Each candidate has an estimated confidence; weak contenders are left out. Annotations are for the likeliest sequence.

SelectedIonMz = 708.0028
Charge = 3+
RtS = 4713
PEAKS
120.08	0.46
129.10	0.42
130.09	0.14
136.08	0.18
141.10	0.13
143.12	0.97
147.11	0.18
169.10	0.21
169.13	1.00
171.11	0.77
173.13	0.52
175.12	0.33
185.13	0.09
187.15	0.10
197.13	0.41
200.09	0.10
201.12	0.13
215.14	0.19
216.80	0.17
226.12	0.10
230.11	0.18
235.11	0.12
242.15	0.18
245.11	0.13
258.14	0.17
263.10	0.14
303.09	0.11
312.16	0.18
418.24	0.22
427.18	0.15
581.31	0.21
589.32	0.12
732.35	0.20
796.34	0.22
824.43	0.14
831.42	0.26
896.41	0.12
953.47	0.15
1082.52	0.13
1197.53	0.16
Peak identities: 143.12: a2, 171.11: b2, 175.12: y1, 418.24: y4, 581.31: y5, 312.16: internal-PVD, 242.15: b3, 136.08: Y immonium, 258.14: internal-SGL, 1197.53: y10, 953.47: y8, 427.18: internal-PVDD, 824.43: y7, 1082.52: y9, 896.41: b17++
Candidates, best first: {"GLAPVDDSGLDEEDKYSGVR": "99%"}
Mass error: +0.2 ppm; Share of listed intensity explained: 41%; Bond coverage: 10 of 19; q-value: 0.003

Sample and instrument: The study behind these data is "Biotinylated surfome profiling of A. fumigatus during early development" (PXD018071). Source species: Aspergillus fumigatus CEA10. Recorded for this sample: strain: CEA10; extract: SDS buffer extract. Enzyme: trypsin. The peptides were measured on Q Exactive HF.